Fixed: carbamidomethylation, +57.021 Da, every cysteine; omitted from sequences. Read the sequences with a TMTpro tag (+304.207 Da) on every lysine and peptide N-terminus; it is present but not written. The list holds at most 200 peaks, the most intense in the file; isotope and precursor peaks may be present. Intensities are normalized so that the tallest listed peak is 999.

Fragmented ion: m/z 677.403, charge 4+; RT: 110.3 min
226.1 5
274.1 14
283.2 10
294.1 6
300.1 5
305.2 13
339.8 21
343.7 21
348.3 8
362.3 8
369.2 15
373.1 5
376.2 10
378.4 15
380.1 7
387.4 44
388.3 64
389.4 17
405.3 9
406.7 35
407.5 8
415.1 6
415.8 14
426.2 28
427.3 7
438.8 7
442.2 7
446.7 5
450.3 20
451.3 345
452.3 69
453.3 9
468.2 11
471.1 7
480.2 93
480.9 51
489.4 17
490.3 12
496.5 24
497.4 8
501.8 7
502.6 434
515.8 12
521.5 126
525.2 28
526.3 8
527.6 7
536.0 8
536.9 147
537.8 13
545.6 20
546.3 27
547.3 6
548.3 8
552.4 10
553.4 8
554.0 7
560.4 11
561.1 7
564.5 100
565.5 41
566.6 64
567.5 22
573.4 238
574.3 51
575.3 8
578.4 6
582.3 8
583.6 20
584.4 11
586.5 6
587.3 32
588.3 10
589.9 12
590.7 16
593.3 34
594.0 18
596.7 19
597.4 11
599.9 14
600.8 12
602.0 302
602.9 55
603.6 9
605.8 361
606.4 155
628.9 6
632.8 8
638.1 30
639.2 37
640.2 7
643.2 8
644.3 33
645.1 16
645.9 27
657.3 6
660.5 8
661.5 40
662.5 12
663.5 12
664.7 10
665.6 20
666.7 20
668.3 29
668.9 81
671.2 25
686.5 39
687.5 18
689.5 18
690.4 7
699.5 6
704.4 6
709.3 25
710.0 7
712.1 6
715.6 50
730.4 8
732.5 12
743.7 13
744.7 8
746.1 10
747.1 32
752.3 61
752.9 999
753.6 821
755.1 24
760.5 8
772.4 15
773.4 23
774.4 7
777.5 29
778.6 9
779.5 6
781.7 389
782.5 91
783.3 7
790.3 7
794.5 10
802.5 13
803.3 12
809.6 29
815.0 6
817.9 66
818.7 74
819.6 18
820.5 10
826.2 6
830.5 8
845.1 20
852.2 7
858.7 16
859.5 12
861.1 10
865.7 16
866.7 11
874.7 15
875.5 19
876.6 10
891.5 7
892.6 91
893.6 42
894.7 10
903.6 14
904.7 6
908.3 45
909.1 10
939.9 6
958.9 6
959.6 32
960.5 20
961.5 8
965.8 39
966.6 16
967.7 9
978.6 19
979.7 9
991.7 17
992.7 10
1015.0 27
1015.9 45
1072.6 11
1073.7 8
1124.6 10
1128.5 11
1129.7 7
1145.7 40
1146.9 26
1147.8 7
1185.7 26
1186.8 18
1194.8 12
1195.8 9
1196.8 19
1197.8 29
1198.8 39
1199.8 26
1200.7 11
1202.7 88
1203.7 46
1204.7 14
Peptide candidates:
* GPQVSGELKGPGVDVNLK - 99%
Chemical formula: C102[13C]21H207N25[15N]6O35; Theoretical neutral mass: 2705.5898 Da; Backbone bonds with an ion: 11 of 17; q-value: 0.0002
Identified fragments: b9^2+ 752.9; b10^2+ 781.7; y1 451.3; y9^2+ 602.0; y8^2+ 573.4; b8^2+ 536.9; y2 564.5; b7^2+ 480.2; y5 892.6; y9 1202.7; y1 M+1 452.3; y9 M+1 1203.7; b13^2+ 908.3; y5 M+1 893.6; y2 M+1 565.5; y3-NH3 661.5; y8 1145.7; b4 686.5; b14^2+ 965.8; b7 959.6; b3 587.3; y4 777.5; b5 773.4; b7 M+1 960.5; b4 M+1 687.5; y3-NH3 M+1 662.5; b3 M+1 588.3; y4 M+1 778.6; b5 M+1 774.4

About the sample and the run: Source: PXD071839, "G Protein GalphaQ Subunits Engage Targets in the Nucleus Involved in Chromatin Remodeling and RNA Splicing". organism=Homo sapiens. The sample: strain: HEK293A; material: cells; extract: streptavidin pulldown of biotinylated proteins; multiplexed conditions: Galphaq(Q209L)-TurboID, Galphaq(wild type)-TurboID, TurboID-CaaX control. The protease used was trypsin. The instrument in this experiment was Orbitrap Fusion; ions were fragmented by CID. Expect fragment mass errors of up to 0.5 m/z.